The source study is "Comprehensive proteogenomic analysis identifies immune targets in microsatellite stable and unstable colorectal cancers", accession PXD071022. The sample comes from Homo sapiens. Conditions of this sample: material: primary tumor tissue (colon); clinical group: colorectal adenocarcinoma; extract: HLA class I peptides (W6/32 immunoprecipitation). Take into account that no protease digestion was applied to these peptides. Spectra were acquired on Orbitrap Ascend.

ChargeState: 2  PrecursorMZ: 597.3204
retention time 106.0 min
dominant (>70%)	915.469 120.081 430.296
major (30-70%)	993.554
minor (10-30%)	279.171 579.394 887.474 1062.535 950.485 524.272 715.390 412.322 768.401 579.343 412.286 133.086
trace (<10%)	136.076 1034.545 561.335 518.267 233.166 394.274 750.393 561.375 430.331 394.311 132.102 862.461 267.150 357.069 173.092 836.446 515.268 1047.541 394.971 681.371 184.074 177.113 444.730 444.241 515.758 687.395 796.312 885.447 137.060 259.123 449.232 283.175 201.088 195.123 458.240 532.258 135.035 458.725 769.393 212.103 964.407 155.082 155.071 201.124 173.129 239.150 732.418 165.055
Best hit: AEPRNLSFFL
Certainty: 98%
PTMs: none; Elemental formula: C56H84N14O15; Calculated monoisotopic mass: 1192.6241 Da; Matched intensity: 49%; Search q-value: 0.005; Residues the ladder does not order: A1-E2, P3-L6
Fragment assignments:
  120.081 imm(F)
  132.102 y1
  173.092 a2
  173.129 int LS-28
  201.088 b2
  201.124 int LS
  279.171 y2
  449.232 b8-18^2+
  458.240 b8^2+
  681.371 b6
  715.390 int PRNLSF
  750.393 b7-18
  768.401 b7
  887.474 a8
  915.469 b8
  993.554 y8
  1034.545 a9
  1062.535 b9